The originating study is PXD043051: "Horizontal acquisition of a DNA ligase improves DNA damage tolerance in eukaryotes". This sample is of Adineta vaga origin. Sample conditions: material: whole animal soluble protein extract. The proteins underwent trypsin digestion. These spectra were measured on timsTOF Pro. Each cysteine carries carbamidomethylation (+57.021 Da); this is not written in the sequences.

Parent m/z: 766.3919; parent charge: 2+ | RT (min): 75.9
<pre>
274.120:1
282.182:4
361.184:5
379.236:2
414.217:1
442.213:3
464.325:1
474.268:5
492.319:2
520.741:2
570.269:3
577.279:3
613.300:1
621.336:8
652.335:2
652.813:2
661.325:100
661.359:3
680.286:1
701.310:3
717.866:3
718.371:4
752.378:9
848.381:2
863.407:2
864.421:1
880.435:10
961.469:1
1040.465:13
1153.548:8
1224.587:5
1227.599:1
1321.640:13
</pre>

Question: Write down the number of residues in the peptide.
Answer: It contains 13 residues.

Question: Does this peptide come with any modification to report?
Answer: Modifications to report: none.

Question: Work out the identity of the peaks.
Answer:
361.18: y3+
474.27: y4+
621.34: y5+
752.38: y6+
880.44: y7+
1040.47: y8+
520.74: y8++
1153.55: y9+
577.28: y9++
1224.59: y10+
1321.64: y11+
661.33: y11++
717.87: y12++
379.24: b4+
492.32: b5+
863.41: y7-NH3+
652.81: y11-NH3++
464.33: a5+
274.12: int LC
282.18: int IPA
442.21: int PALC
570.27: int PALCQ
701.31: int PALCQM
718.37: y12++ 13C

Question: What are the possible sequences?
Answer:
* PIPALCQMFIADR (confidence 0.99)

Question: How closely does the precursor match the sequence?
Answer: The error is +0.4 ppm relative to the theoretical m/z of 766.3916.

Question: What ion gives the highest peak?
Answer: The peak at m/z 661.325 is the ion y11++, which here means the last 11 residues (PALCQMFIADR), charge 2+.

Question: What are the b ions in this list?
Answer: b4 and b5.